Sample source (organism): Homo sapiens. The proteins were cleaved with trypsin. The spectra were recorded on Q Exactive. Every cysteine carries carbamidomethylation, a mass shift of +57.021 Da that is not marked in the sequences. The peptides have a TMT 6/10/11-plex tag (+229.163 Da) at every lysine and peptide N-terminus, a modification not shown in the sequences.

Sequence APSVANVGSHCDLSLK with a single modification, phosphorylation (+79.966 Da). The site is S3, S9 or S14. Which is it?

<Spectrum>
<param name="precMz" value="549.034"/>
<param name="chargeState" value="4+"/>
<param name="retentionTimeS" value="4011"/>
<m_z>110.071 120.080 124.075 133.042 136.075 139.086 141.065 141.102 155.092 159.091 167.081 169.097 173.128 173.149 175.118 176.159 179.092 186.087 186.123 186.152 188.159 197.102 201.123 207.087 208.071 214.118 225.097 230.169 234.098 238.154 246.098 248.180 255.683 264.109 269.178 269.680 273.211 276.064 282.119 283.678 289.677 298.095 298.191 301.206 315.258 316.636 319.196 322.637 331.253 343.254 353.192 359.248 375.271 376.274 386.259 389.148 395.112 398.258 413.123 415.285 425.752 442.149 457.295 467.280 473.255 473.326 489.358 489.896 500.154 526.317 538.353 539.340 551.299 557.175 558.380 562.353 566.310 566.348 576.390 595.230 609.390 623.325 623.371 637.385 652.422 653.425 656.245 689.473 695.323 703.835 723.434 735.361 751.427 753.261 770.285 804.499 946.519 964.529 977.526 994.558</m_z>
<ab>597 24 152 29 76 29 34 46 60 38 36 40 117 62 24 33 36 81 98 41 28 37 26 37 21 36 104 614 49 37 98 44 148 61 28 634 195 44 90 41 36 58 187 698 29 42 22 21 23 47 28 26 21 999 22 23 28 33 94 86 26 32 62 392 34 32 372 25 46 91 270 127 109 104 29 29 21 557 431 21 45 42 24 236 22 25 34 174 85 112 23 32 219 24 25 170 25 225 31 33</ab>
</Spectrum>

The site is S3, and the peptide is written APS(ph)VANVGSHCDLSLK. ion(s): y9(2+) at 623.325 and b5 at 735.361 | fits: S3 | does not fit: S9. The assignment to S3 agrees with y3 at 576.390, y4 at 689.473 and y6 at 964.529, while the assignment to S14 does not.

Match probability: 99%
Fragment matches: 110.071 (imm(H)); 133.042 (imm(C(cam))); 173.128 (internal-LS-CO); 186.087 (internal-AN); 186.123 (internal-NV-CO); 197.102 (internal-SH-CO); 201.123 (internal-LS); 207.087 (internal-SH-H2O); 214.118 (internal-NV); 225.097 (internal-SH); 230.169 (tag ion); 264.109 (internal-GSH-H2O); 273.211 (a1); 276.064 (internal-CD); 282.119 (internal-GSH); 298.095 (internal-HC); 301.206 (b1); 359.248 (y1-NH3); 376.274 (y1); 389.148 (internal-CDL); 398.258 (b2); 413.123 (internal-HCD); 442.149 (internal-GSHC); 467.280 (b3-H3PO4); 489.358 (y2); 500.154 (internal-SHCD); 551.299 (y7(2+)); 558.380 (y3-H2O); 566.310 (b10-H3PO4(2+)); 566.348 (b4-H3PO4); 576.390 (y3); 623.325 (y9(2+)); 637.385 (b5-H3PO4); 689.473 (y4); 703.835 (b12-H3PO4(2+)); 735.361 (b5); 751.427 (b6-H3PO4); 804.499 (y5); 946.519 (y6-H2O); 964.529 (y6)